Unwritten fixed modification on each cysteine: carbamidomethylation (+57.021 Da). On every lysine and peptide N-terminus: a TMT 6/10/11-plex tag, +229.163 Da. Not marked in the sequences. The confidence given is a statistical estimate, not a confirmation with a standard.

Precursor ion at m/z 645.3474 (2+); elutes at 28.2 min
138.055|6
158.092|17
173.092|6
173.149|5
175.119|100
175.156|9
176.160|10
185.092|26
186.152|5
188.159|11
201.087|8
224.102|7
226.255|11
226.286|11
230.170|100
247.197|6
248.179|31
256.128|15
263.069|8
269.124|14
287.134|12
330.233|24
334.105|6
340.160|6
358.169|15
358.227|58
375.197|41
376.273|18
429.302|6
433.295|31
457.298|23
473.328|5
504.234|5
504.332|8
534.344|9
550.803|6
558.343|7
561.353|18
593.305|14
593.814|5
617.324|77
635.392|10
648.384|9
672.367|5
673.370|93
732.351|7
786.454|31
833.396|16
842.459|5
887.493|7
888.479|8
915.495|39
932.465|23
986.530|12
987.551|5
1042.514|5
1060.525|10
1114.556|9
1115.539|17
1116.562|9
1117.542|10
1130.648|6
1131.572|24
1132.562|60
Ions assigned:
y(1) 175.119
y(3) 375.197
y(4) 504.234
y(5) 617.324
y(6) 732.351
y(7) 833.396
y(8) 932.465
b(1) 358.227
b(2) 457.298
b(3) 558.343
b(4) 673.370
b(5) 786.454
b(6) 915.495
b(7) 986.530
y(1)-17 158.092
y(2)-17 287.134
y(3)-17 358.169
a(1) 330.233
a(2) 429.302
internal-EA-28 173.092
internal-EA 201.087
whole tag 230.170
Top candidate: QVTDLEAER - firm, 99%
Modified residues: only the fixed ones
Chemical formula: C51[13C]4H93N14[15N]O20
Monoisotopic mass: 1288.6826 Da
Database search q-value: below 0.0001
Protein's organism: Homo sapiens
Neutral mass: 1288.680 Da

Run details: Source organism: Homo sapiens. Enzyme: trypsin. MS instrument: Orbitrap Fusion | fragmentation: HCD.